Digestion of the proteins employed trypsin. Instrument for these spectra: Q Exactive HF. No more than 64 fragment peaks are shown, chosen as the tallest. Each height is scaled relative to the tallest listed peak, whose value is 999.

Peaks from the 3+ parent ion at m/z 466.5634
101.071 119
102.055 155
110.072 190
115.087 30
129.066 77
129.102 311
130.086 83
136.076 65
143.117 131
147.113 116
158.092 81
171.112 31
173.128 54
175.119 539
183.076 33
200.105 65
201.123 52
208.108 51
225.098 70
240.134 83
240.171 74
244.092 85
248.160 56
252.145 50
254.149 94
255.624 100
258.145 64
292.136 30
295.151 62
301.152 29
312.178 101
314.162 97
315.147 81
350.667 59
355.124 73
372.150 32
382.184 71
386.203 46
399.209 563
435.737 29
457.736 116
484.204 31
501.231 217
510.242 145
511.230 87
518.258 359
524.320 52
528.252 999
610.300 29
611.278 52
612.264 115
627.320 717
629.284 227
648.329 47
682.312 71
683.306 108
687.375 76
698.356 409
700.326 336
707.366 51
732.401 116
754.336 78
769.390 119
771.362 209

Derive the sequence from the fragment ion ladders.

The uncharged mass of the precursor at m/z 466.5634 (3+) is 1396.668 Da.

y ladder, starting at 19.018 for water plus a proton, read from the C-terminus:
y1 175.119: +156.101 = R
y2 312.178: +137.059 = H
y3 399.209: +87.031 = S
y4 528.252: +129.043 = E
y5 627.320: +99.068 = V
y6 698.356: +71.036 = A
y7 769.390: +71.034 = A
MH+ - last y ion: 628.29 = a gap, not read here

Starting from a proton (1.007), the b series reads from the N-terminus:
b2 258.145: +257.138 = a gap that may be E + K, or R + T (this step gives no order)
b3 386.203: +128.058 = Q
b4 501.231: +115.028 = D
b5 629.284: +128.053 = Q
b6 700.326: +71.042 = A
b7 771.362: +71.036 = A

Putting the steps together: [257.138 Da]QDQAAVESHR. This is not a full sequence.

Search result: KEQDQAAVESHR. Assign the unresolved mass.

The gap of 257.138 is KE, calculated 257.138.
Calculated mass 1396.670 Da; observed 1396.668 Da.

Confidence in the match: firm, 99%
Peak labels: y1 at 175.119, y2 at 312.178, y3 at 399.209, y3++ at 200.105, y4 at 528.252, y5 at 627.320, y5++ at 314.162, y6 at 698.356, y7 at 769.390, b2 at 258.145, b3 at 386.203, b4 at 501.231, b5 at 629.284, b5++ at 315.147, b6 at 700.326, b6++ at 350.667, b7 at 771.362, y1-NH3 at 158.092, y2-NH3 at 295.151, y3-NH3 at 382.184, y4-H2O at 510.242, y4-NH3 at 511.230, y4-H2O++ at 255.624, b2-H2O at 240.134, b4-NH3 at 484.204, b5-H2O at 611.278, b5-NH3 at 612.264, b6-H2O at 682.312, b6-NH3 at 683.306, b7-NH3 at 754.336, internal AV-CO at 143.117, internal AV at 171.112, internal SH at 225.098, internal QD at 244.092, internal QDQ at 372.150, Imm-Q at 101.071, Imm-E at 102.055, Imm-H at 110.072